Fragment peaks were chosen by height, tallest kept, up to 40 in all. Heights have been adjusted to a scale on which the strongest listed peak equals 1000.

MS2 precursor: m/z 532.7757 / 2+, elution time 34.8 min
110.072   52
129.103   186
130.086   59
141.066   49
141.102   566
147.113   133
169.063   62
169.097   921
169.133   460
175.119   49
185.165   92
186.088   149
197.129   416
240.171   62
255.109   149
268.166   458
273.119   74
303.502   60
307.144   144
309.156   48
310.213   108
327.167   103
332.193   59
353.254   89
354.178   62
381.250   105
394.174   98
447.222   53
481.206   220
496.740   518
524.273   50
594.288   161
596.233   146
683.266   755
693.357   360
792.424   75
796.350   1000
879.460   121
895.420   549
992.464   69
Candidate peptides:
1) ANSVVFDNAK, probability 99%
Chemical formula: C46H73N13O16
Matched intensity: 19%
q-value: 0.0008
Protein match: SDR family oxidoreductase (KB449_33415, A0ABT6TSR4)
Location: 271-280
Stretches of unproven order: A1-N2, N8-A9
Labelled peaks:
| m/z | ion |
|---|---|
| 129.10 | y1-H2O |
| 130.09 | y1-NH3 |
| 147.11 | y1 |
| 169.06 | b2-NH3 |
| 186.09 | b2 |
| 255.11 | b3-H2O |
| 273.12 | b3 |
| 332.19 | y3 |
| 354.18 | b4-H2O |
| 447.22 | y4 |
| 594.29 | y5 |
| 693.36 | y6 |
| 792.42 | y7 |
| 879.46 | y8 |

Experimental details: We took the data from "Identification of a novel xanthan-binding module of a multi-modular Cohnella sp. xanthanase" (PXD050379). The sample comes from Cohnella sp. The sample: strain: 56 VKM B-36720; genome: JAZDQE000000000; material: culture supernatant (secretome); extract: in-gel tryptic digest. Proteins were proteolysed with trypsin. Measured on Q Exactive HF (HCD).